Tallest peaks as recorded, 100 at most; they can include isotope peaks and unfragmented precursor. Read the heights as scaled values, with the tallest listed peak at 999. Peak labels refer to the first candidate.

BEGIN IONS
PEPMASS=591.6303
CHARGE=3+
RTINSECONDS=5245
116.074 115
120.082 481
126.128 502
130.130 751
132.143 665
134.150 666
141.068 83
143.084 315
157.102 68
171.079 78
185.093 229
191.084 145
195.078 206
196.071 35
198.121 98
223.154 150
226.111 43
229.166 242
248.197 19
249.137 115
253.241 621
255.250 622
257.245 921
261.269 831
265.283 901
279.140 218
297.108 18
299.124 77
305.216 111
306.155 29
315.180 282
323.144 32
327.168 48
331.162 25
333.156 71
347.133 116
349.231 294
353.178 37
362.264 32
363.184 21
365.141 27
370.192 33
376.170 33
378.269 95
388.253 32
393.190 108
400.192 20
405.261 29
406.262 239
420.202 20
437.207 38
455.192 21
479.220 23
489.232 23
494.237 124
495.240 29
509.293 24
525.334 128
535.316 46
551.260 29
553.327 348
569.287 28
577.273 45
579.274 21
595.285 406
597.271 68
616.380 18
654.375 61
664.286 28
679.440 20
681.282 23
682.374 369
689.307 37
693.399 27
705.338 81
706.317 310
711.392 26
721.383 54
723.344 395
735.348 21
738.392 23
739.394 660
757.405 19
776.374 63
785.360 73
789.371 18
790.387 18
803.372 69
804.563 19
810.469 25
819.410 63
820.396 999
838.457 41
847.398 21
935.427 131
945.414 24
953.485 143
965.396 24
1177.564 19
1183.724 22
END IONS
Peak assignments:
120.082,Imm-F
126.128,reporter
130.130,reporter
132.143,reporter
134.150,reporter
305.216,cleaved tag
306.155,y2
327.168,internal PQT
331.162,internal QTT
376.170,y3-NH3
378.269,a1
393.190,y3
406.262,b1
494.237,y4
495.240,y4 13C
525.334,a2
535.316,b2-H2O
553.327,b2
577.273,y5-H2O
595.285,y5
654.375,a3
682.374,b3
705.338,y6-H2O
706.317,y6-NH3
721.383,b4-H2O
723.344,y6
739.394,b4
803.372,y7-NH3
810.469,a5
820.396,y7
838.457,b5
935.427,y8
953.485,b6
Peptide candidates:
  [TMTpro]-TFEGVDPQTTSMR: high, 99%
Modified residues: a TMTpro tag on the N-terminus
Chemical formula: C69[13C]7H122N18[15N]2O26S
Monoisotopic mass: 1771.8735 Da
Mass error: -2.5 ppm
Bond coverage: 11 of 12
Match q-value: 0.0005
Observed mass: 1771.869 Da
Order not fixed by the main ion series: M12-R13

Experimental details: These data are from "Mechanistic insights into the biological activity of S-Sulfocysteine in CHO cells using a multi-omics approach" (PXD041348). Species of origin: Cricetulus griseus. The sample: run type: fraction series; strain: CHO-K1 GS; material: cells; extract: tryptic peptides, high pH reversed-phase fraction; fraction: fraction 2. The enzyme used for digestion was trypsin. Which instrument? timsTOF Pro.